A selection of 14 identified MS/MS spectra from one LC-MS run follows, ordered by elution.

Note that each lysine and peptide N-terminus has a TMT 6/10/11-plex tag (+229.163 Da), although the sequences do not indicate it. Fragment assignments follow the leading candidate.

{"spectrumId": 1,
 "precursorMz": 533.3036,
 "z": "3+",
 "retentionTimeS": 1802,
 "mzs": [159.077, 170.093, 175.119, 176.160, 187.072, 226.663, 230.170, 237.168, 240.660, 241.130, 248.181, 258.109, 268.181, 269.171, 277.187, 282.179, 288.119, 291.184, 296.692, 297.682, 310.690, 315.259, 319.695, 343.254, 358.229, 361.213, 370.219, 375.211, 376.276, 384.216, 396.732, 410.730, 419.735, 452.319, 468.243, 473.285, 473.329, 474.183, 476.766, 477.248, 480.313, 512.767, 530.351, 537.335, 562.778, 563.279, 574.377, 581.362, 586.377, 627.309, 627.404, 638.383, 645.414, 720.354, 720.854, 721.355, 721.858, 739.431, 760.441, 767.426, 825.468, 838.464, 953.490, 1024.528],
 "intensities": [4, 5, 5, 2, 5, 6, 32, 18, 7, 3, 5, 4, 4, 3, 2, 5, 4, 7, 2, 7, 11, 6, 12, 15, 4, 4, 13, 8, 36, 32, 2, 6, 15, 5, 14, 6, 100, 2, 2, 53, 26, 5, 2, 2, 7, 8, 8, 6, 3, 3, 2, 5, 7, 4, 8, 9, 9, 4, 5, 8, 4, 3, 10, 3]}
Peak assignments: 376.276 -> y1, 473.329 -> y2, 237.168 -> y2 2+, 574.377 -> y3, 645.414 -> y4, 760.441 -> y5, 343.254 -> b1, 480.313 -> b2, 240.660 -> b2 2+, 581.362 -> b3, 291.184 -> b3 2+, 638.383 -> b4, 319.695 -> b4 2+, 767.426 -> b5, 384.216 -> b5 2+, 838.464 -> b6, 419.735 -> b6 2+, 953.490 -> b7, 477.248 -> b7 2+, 1024.528 -> b8, 512.767 -> b8 2+, 627.404 -> y4-H2O, 282.179 -> b3-H2O 2+, 310.690 -> b4-H2O 2+, 375.211 -> b5-H2O 2+, 410.730 -> b6-H2O 2+, 468.243 -> b7-H2O 2+, 315.259 -> a1, 452.319 -> a2, 739.431 -> a5, 159.077 -> internal-TG, 187.072 -> internal-GE, 258.109 -> internal-GEA, 288.119 -> internal-TGE, 230.170 -> tag ion
Assignment: IHTGEADATPK
ID confidence: 99%
Modifications: only the fixed ones
Intensity explained: 78%
Taxon: Drosophila melanogaster

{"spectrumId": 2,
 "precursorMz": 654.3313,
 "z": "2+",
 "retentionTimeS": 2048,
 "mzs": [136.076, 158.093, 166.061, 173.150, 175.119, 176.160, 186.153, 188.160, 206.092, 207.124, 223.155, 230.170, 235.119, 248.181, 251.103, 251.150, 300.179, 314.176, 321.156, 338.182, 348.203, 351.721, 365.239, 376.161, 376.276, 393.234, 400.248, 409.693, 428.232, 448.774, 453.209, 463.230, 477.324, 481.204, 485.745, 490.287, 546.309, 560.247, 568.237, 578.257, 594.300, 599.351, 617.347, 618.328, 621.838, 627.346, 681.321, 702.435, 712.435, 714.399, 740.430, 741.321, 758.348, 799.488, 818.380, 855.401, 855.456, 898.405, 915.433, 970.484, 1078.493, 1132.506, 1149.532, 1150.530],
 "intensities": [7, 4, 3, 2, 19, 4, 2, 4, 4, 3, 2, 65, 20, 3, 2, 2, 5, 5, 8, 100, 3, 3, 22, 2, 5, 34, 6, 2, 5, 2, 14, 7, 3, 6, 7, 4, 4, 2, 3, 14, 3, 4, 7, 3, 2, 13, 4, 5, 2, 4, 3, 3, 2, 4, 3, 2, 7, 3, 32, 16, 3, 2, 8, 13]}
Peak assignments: 175.119 -> y1, 338.182 -> y2, 453.209 -> y3, 568.237 -> y4, 681.321 -> y5, 818.380 -> y6, 409.693 -> y6 2+, 915.433 -> y7, 393.234 -> b1, 490.287 -> b2, 627.346 -> b3, 740.430 -> b4, 855.456 -> b5, 428.232 -> b5 2+, 970.484 -> b6, 485.745 -> b6 2+, 158.093 -> y1-NH3, 321.156 -> y2-NH3, 898.405 -> y7-NH3, 365.239 -> a1, 599.351 -> a3, 712.435 -> a4, 207.124 -> internal-PH-CO, 223.155 -> internal-HI-CO, 235.119 -> internal-PH, 251.150 -> internal-HI, 348.203 -> internal-PHI, 463.230 -> internal-PHID, 481.204 -> internal-HIDD, 578.257 -> internal-PHIDD, 741.321 -> internal-PHIDDY, 136.076 -> immonium Y, 230.170 -> tag ion
Assignment: YPHIDDYR
ID confidence: 99%
Modifications: only the fixed ones
Intensity explained: 79%
Taxon: Drosophila melanogaster

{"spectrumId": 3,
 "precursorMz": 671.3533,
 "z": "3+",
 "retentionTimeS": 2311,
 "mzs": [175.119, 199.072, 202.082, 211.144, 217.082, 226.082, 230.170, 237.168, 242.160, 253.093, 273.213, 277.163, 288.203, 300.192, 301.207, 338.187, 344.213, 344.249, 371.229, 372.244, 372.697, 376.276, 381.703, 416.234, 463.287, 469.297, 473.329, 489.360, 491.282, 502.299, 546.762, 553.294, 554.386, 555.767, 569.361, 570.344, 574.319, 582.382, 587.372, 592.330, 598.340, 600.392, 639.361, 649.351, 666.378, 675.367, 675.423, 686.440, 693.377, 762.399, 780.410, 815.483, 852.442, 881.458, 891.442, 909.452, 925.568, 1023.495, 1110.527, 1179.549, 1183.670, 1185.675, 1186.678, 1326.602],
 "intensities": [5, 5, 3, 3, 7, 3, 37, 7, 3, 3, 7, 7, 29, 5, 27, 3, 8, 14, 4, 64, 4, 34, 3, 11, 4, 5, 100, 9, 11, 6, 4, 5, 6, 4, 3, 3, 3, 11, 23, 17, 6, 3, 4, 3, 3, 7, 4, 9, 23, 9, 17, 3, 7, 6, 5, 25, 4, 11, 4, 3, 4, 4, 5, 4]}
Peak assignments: 376.276 -> y1, 473.329 -> y2, 237.168 -> y2 2+, 587.372 -> y3, 686.440 -> y4, 815.483 -> y5, 344.213 -> b1, 491.282 -> b2, 592.330 -> b3, 693.377 -> b4, 780.410 -> b5, 909.452 -> b6, 1023.495 -> b7, 1110.527 -> b8, 1326.602 -> b10, 569.361 -> y3-H2O, 570.344 -> y3-NH3, 574.319 -> b3-H2O, 675.367 -> b4-H2O, 762.399 -> b5-H2O, 891.442 -> b6-H2O, 1179.549 -> b9-H2O, 463.287 -> a2, 881.458 -> a6, 199.072 -> internal-SE-H2O, 202.082 -> internal-NS, 217.082 -> internal-SE, 230.170 -> tag ion
Assignment: NFTTSENSSEVNPK
ID confidence: 90%
Modifications: only the fixed ones
Intensity explained: 57%
Taxon: Drosophila melanogaster
Likely also present: ADHLADIK, charge 2, m/z 670.90; its peaks: 416.234 -> b2, 489.360 -> y2, 553.294 -> b3, 666.378 -> b4, 675.423 -> y4, 852.442 -> b6, 925.568 -> y6

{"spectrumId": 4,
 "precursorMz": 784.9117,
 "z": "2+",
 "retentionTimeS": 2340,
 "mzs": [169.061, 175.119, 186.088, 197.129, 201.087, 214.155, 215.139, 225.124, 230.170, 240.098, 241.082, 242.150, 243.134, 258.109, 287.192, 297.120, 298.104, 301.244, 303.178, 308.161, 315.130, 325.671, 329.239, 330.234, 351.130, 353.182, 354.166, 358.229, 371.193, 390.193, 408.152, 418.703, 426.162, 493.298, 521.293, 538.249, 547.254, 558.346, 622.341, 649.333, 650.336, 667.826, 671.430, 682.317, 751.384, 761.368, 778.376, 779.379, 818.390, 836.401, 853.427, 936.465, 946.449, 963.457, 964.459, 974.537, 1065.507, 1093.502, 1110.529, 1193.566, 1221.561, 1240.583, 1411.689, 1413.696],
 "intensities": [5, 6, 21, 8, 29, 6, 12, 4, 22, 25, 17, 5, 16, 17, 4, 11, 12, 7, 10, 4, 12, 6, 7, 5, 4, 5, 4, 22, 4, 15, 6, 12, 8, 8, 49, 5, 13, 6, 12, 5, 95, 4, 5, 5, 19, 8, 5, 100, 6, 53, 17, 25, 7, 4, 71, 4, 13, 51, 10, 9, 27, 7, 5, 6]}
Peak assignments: 175.119 -> y1, 303.178 -> y2, 682.317 -> y5, 1240.583 -> y10, 329.239 -> b1, 558.346 -> b3, 671.430 -> b4, 974.537 -> b7, 301.244 -> a1, 230.170 -> tag ion
Assignment: VTQLSESYEQR
ID confidence: 90%
Modifications: only the fixed ones
Intensity explained: 8%
Taxon: Drosophila melanogaster

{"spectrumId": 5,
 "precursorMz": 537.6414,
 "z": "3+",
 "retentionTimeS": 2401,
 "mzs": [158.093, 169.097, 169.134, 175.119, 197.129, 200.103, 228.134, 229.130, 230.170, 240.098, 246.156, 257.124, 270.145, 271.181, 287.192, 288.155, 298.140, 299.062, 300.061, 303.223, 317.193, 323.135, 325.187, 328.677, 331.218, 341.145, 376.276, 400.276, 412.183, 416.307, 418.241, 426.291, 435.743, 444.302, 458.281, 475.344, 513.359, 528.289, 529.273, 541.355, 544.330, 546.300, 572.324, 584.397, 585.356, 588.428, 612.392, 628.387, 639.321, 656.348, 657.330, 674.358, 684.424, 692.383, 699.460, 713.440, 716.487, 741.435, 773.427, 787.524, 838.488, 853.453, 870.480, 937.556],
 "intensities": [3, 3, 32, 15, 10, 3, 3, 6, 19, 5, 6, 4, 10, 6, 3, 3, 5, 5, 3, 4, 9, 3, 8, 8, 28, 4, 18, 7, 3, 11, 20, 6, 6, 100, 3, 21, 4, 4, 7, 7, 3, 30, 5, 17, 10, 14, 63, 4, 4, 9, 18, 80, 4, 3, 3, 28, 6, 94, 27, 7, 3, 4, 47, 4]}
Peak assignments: 175.119 -> y1, 246.156 -> y2, 317.193 -> y3, 418.241 -> y4, 546.300 -> y5, 674.358 -> y6, 773.427 -> y7, 870.480 -> y8, 435.743 -> y8 2+, 331.218 -> b1, 444.302 -> b2, 541.355 -> b3, 612.392 -> b4, 741.435 -> b5, 838.488 -> b6, 937.556 -> b7, 158.093 -> y1-NH3, 229.130 -> y2-NH3, 528.289 -> y5-H2O, 529.273 -> y5-NH3, 656.348 -> y6-H2O, 657.330 -> y6-NH3, 328.677 -> y6-H2O 2+, 853.453 -> y8-NH3, 426.291 -> b2-H2O, 303.223 -> a1, 416.307 -> a2, 513.359 -> a3, 584.397 -> a4, 713.440 -> a5, 169.097 -> internal-PA, 169.134 -> internal-PV-CO, 197.129 -> internal-PV, 228.134 -> internal-VQ, 257.124 -> internal-QQ, 298.140 -> internal-PAE, 325.187 -> internal-PVQ, 230.170 -> tag ion
Assignment: TLPAEPVQQTAAR
ID confidence: 99%
Modifications: only the fixed ones
Intensity explained: 82%
Taxon: Drosophila melanogaster

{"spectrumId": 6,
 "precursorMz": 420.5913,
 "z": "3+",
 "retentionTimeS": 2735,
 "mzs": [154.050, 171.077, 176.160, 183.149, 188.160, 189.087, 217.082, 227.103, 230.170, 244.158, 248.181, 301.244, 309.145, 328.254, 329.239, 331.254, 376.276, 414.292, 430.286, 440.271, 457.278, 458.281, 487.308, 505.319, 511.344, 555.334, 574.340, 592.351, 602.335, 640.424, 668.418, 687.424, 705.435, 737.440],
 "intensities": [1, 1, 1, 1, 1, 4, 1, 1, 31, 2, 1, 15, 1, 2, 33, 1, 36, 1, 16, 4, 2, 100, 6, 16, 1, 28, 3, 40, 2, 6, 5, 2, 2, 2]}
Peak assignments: 376.276 -> y1, 505.319 -> y2, 592.351 -> y3, 705.435 -> y4, 329.239 -> b1, 458.281 -> b2, 555.334 -> b3, 668.418 -> b4, 487.308 -> y2-H2O, 244.158 -> y2-H2O 2+, 574.340 -> y3-H2O, 687.424 -> y4-H2O, 440.271 -> b2-H2O, 737.440 -> b5-H2O, 301.244 -> a1, 430.286 -> a2, 640.424 -> a4, 189.087 -> internal-SE-CO, 217.082 -> internal-SE, 227.103 -> internal-EP, 230.170 -> tag ion
Assignment: VEPLSEK
ID confidence: 99%
Modifications: only the fixed ones
Intensity explained: 95%

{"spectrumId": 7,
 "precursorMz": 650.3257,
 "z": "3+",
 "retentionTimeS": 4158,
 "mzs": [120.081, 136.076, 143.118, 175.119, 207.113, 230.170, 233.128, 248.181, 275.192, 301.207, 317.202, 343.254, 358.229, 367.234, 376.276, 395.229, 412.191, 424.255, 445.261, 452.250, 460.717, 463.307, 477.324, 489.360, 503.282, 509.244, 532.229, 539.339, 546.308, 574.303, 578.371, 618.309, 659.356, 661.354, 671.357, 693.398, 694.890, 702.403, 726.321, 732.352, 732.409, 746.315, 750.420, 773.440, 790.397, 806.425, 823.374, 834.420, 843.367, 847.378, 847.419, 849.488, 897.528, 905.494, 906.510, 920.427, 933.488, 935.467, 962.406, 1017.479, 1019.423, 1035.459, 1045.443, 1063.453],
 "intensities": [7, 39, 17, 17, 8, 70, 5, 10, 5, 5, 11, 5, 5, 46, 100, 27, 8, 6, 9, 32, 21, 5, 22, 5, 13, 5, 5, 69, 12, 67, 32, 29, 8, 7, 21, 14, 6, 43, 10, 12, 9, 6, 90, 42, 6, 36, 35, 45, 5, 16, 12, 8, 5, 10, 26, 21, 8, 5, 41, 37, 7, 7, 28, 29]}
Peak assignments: 376.276 -> y1, 539.339 -> y2, 702.403 -> y3, 773.440 -> y4, 317.202 -> b1, 503.282 -> b2, 618.309 -> b3, 732.352 -> b4, 847.378 -> b5, 962.406 -> b6, 1063.453 -> b7, 1045.443 -> b7-H2O, 1035.459 -> a7, 136.076 -> immonium Y, 230.170 -> tag ion
Assignment: SWDNDDTIAYYK
ID confidence: 99%
Modifications: only the fixed ones
Intensity explained: 40%
Taxon: Drosophila melanogaster

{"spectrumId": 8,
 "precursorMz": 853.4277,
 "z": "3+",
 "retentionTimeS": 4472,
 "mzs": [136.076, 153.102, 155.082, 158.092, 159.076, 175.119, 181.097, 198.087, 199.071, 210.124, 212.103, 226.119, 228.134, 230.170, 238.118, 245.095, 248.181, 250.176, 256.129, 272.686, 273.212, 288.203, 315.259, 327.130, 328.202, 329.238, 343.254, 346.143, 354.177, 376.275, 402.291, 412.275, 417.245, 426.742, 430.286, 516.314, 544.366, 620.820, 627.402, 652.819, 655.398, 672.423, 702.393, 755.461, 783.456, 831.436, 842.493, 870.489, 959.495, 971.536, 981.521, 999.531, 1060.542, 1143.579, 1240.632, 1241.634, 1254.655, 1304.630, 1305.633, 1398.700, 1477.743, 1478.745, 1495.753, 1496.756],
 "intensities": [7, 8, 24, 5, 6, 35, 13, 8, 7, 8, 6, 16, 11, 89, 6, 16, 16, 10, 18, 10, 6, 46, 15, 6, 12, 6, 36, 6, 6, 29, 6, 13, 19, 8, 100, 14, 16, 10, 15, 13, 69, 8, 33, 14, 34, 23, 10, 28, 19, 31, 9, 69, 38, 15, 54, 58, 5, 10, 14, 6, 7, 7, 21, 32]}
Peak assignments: 175.119 -> y1, 288.203 -> y2, 417.245 -> y3, 516.314 -> y4, 702.393 -> y5, 831.436 -> y6, 959.495 -> y7, 1060.542 -> y8, 1304.630 -> y10, 652.819 -> y10 2+, 343.254 -> b1, 430.286 -> b2, 655.398 -> b4, 783.456 -> b5, 870.489 -> b6, 999.531 -> b7, 1254.655 -> b10, 158.092 -> y1-NH3, 1143.579 -> y9-CH4SO, 1240.632 -> y10-CH4SO, 620.820 -> y10-CH4SO 2+, 1398.700 -> y12-CH4SO, 1495.753 -> y13-CH4SO, 412.275 -> b2-H2O, 981.521 -> b7-H2O, 315.259 -> a1, 402.291 -> a2, 627.402 -> a4, 755.461 -> a5, 842.493 -> a6, 971.536 -> a7, 155.082 -> internal-PG, 159.076 -> internal-GT, 226.119 -> internal-PQ, 238.118 -> internal-PGT-H2O, 245.095 -> internal-PM[Oxidation], 256.129 -> internal-PGT, 346.143 -> internal-TPM[Oxidation], 354.177 -> internal-PQQ, 230.170 -> tag ion, 1241.634 -> y10-CH4SO M+1, 1305.633 -> y10 M+1, 1496.756 -> y13-CH4SO M+1
Assignment: ISPQQSEPGTPM[Oxidation]TQEWVEIR
ID confidence: 99%
Modifications: oxidation on M12
Intensity explained: 84%

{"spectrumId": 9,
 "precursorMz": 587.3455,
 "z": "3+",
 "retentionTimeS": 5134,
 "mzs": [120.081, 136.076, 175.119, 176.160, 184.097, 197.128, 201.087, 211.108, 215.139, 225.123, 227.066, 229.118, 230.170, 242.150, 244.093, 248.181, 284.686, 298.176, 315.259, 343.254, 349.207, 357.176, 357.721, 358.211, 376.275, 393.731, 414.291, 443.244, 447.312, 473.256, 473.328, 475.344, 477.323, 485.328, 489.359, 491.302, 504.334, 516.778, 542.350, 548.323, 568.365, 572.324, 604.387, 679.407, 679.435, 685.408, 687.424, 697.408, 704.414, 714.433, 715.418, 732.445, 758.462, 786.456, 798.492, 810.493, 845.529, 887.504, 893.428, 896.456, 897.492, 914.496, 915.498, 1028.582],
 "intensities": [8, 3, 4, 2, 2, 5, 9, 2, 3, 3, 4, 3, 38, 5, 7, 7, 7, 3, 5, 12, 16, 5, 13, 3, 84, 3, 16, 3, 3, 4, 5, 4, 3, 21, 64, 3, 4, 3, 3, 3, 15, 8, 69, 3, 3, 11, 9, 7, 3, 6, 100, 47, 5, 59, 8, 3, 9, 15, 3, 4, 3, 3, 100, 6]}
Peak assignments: 376.275 -> y1, 489.359 -> y2, 604.387 -> y3, 732.445 -> y4, 845.529 -> y5, 343.254 -> b1, 414.291 -> b2, 485.328 -> b3, 715.418 -> b5, 786.456 -> b6, 915.498 -> b7, 1028.582 -> b8, 714.433 -> y4-H2O, 357.721 -> y4-H2O 2+, 358.211 -> y4-NH3 2+, 568.365 -> b4-H2O, 697.408 -> b5-H2O, 897.492 -> b7-H2O, 315.259 -> a1, 687.424 -> a5, 758.462 -> a6, 887.504 -> a7, 201.087 -> internal-EA, 229.118 -> internal-DL, 242.150 -> internal-IQ, 244.093 -> internal-QD, 357.176 -> internal-IQD, 230.170 -> tag ion
Assignment: LAATEAEIQDLK
ID confidence: 99%
Modifications: only the fixed ones
Intensity explained: 82%
Taxon: Drosophila melanogaster

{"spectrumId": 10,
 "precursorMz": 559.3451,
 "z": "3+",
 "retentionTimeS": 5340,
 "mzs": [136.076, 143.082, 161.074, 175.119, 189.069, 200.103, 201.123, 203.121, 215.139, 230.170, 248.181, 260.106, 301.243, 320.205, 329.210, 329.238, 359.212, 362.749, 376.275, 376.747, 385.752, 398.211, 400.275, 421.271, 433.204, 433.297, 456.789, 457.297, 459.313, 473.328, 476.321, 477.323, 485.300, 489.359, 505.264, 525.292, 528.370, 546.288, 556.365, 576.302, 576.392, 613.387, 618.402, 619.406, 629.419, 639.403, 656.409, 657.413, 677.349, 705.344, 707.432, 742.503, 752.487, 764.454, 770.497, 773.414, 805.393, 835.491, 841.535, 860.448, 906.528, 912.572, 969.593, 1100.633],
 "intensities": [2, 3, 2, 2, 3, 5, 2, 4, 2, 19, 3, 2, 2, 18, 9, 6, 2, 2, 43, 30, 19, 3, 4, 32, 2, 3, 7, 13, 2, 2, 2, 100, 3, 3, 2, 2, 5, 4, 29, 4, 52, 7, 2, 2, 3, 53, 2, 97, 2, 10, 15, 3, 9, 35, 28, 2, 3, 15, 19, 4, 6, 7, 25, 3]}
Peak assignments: 376.275 -> y1, 477.323 -> y2, 576.392 -> y3, 707.432 -> y4, 764.454 -> y5, 835.491 -> y6, 906.528 -> y7, 329.238 -> b1, 400.275 -> b2, 457.297 -> b3, 556.365 -> b4, 657.413 -> b5, 770.497 -> b6, 841.535 -> b7, 912.572 -> b8, 969.593 -> b9, 1100.633 -> b10, 459.313 -> y2-H2O, 639.403 -> b5-H2O, 752.487 -> b6-H2O, 301.243 -> a1, 528.370 -> a4, 629.419 -> a5, 742.503 -> a6, 143.082 -> internal-AA, 161.074 -> internal-GM-CO, 189.069 -> internal-GM, 200.103 -> internal-AAG, 201.123 -> internal-VT, 215.139 -> internal-TI, 260.106 -> internal-AGM, 230.170 -> tag ion
Assignment: VAGVTIAAGMVTK
ID confidence: 99%
Modifications: only the fixed ones
Intensity explained: 76%
Taxon: Drosophila melanogaster

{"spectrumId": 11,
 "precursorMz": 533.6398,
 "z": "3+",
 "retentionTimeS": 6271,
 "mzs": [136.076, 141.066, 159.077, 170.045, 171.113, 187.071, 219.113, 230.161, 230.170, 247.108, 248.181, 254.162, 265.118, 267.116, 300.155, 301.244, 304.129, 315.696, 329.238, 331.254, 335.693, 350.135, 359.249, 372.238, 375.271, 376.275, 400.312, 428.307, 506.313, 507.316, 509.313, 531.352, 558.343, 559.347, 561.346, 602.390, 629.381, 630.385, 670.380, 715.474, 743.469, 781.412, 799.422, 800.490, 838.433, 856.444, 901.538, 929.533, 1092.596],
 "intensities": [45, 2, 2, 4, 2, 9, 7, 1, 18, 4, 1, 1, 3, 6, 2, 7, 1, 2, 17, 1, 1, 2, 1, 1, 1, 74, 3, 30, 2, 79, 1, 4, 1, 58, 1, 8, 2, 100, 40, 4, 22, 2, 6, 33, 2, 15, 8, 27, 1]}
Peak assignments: 376.275 -> y1, 507.316 -> y2, 254.162 -> y2 2+, 670.380 -> y3, 335.693 -> y3 2+, 799.422 -> y4, 856.444 -> y5, 329.238 -> b1, 428.307 -> b2, 559.347 -> b3, 630.385 -> b4, 743.469 -> b5, 800.490 -> b6, 929.533 -> b7, 1092.596 -> b8, 359.249 -> y1-NH3, 781.412 -> y4-H2O, 838.433 -> y5-H2O, 301.244 -> a1, 400.312 -> a2, 531.352 -> a3, 602.390 -> a4, 715.474 -> a5, 901.538 -> a7, 159.077 -> internal-GE-CO, 171.113 -> internal-LG, 187.071 -> internal-GE, 300.155 -> internal-LGE, 350.135 -> internal-GEY, 136.076 -> immonium Y, 230.170 -> tag ion
Assignment: VVMALGEYMK
ID confidence: 99%
Modifications: only the fixed ones
Intensity explained: 93%

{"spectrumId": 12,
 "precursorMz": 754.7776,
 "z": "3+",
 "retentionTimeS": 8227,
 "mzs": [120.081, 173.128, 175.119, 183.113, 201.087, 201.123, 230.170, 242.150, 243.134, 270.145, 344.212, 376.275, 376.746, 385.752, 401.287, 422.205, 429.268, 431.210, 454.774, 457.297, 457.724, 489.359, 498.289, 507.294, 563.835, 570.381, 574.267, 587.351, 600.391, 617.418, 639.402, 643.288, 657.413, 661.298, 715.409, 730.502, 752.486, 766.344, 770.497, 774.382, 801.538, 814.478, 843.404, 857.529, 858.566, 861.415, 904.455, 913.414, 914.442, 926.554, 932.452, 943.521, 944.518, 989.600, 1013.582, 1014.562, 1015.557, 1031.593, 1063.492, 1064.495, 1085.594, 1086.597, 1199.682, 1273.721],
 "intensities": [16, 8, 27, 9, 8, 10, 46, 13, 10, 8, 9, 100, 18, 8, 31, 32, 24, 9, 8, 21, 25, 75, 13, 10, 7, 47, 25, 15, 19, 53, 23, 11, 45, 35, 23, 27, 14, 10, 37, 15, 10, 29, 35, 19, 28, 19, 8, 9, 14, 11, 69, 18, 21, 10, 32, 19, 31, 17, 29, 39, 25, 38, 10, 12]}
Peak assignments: 376.275 -> y1, 489.359 -> y2, 617.418 -> y3, 730.502 -> y4, 801.538 -> y5, 858.566 -> y6, 989.600 -> y7, 344.212 -> b1, 457.297 -> b2, 570.381 -> b3, 657.413 -> b4, 770.497 -> b5, 857.529 -> b6, 1031.593 -> b8, 1273.721 -> b10, 600.391 -> y3-NH3, 639.402 -> b4-H2O, 752.486 -> b5-H2O, 926.554 -> b7-H2O, 1013.582 -> b8-H2O, 1014.562 -> b8-NH3, 173.128 -> internal-IS-CO, 183.113 -> internal-IS-H2O, 201.123 -> internal-IS, 242.150 -> internal-LQ, 243.134 -> internal-LE, 230.170 -> tag ion
Assignment: NLISISSSLEMGALQLK
ID confidence: 99%
Modifications: only the fixed ones
Intensity explained: 48%
Taxon: Drosophila melanogaster

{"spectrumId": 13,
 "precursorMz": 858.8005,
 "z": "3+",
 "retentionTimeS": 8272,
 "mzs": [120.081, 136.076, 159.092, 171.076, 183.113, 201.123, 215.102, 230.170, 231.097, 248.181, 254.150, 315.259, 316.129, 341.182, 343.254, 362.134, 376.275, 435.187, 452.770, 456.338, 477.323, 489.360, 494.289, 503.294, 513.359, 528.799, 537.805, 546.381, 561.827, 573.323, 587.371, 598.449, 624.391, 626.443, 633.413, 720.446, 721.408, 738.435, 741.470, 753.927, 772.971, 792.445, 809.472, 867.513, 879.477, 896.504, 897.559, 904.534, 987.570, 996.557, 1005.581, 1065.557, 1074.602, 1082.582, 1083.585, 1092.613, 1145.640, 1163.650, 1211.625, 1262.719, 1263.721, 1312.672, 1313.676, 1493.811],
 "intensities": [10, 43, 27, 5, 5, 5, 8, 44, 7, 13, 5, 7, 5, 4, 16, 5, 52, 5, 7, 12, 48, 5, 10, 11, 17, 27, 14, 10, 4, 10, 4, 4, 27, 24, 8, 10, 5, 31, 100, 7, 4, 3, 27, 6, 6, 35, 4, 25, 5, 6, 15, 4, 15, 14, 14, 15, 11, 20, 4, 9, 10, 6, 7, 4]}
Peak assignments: 376.275 -> y1, 477.323 -> y2, 624.391 -> y3, 738.435 -> y4, 809.472 -> y5, 896.504 -> y6, 1082.582 -> y7, 1211.625 -> y8, 1312.672 -> y9, 343.254 -> b1, 456.338 -> b2, 513.359 -> b3, 626.443 -> b4, 741.470 -> b5, 904.534 -> b6, 1005.581 -> b7, 1092.613 -> b8, 1163.650 -> b9, 1262.719 -> b10, 721.408 -> y4-NH3, 792.445 -> y5-NH3, 879.477 -> y6-NH3, 1065.557 -> y7-NH3, 987.570 -> b7-H2O, 1074.602 -> b8-H2O, 1145.640 -> b9-H2O, 315.259 -> a1, 598.449 -> a4, 183.113 -> internal-VT-H2O, 201.123 -> internal-VT, 231.097 -> internal-TE, 316.129 -> internal-EW, 120.081 -> immonium F, 136.076 -> immonium Y, 159.092 -> immonium W, 230.170 -> tag ion, 1083.585 -> y7 M+1, 1263.721 -> b10 M+1, 1313.676 -> y9 M+1
Assignment: ILGIDYTSAVTEWSANFTK
ID confidence: 99%
Modifications: only the fixed ones
Intensity explained: 79%

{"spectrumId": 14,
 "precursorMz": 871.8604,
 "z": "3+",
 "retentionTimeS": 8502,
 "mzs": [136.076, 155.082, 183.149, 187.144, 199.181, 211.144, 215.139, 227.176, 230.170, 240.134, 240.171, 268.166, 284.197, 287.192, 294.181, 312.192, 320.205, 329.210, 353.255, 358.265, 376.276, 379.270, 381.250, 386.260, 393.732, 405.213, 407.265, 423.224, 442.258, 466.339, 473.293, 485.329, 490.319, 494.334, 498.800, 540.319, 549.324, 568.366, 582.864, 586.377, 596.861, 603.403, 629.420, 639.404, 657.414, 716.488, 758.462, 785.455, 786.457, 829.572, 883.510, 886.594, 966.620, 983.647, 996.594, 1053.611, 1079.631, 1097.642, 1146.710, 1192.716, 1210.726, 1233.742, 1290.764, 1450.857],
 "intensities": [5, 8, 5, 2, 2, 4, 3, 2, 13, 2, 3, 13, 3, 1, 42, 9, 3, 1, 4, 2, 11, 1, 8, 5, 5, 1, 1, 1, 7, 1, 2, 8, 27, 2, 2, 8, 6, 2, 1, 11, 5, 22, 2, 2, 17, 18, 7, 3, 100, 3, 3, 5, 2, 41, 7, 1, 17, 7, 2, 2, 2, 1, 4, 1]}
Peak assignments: 376.276 -> y1, 490.319 -> y2, 603.403 -> y3, 716.488 -> y4, 829.572 -> y5, 886.594 -> y6, 983.647 -> y7, 1146.710 -> y8, 1233.742 -> y9, 1290.764 -> y10, 287.192 -> b1, 386.260 -> b2, 485.329 -> b3, 586.377 -> b4, 657.414 -> b5, 786.457 -> b6, 883.510 -> b7, 996.594 -> b8, 1097.642 -> b9, 1210.726 -> b10, 473.293 -> y2-NH3, 966.620 -> y7-NH3, 568.366 -> b4-H2O, 639.404 -> b5-H2O, 1079.631 -> b9-H2O, 1192.716 -> b10-H2O, 358.265 -> a2, 629.420 -> a5, 758.462 -> a6, 155.082 -> internal-PG, 183.149 -> internal-PL-CO, 187.144 -> internal-LT-CO, 199.181 -> internal-IL-CO, 211.144 -> internal-PL, 215.139 -> internal-LT, 227.176 -> internal-IL, 268.166 -> internal-PGI, 284.197 -> internal-ILG, 294.181 -> internal-PLT-H2O, 312.192 -> internal-PLT, 381.250 -> internal-PGIL, 494.334 -> internal-PGILI, 136.076 -> immonium Y, 230.170 -> tag ion
Assignment: GVVTAEPLTILGSYPGILINK
ID confidence: 99%
Modifications: only the fixed ones
Intensity explained: 88%
Taxon: Drosophila melanogaster

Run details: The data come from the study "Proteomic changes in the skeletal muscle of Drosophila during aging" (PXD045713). The sample comes from Drosophila melanogaster. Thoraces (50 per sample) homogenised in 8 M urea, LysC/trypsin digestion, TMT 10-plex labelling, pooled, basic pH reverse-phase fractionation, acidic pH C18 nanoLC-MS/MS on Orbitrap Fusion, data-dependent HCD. Sample conditions: run type: fraction series; strain: w1118; material: thorax (skeletal muscle), male; mixed conditions: age 1 week and 8 weeks; fraction: 13. For digestion, trypsin was used. The instrument in this experiment was Orbitrap Fusion; ions were fragmented by HCD.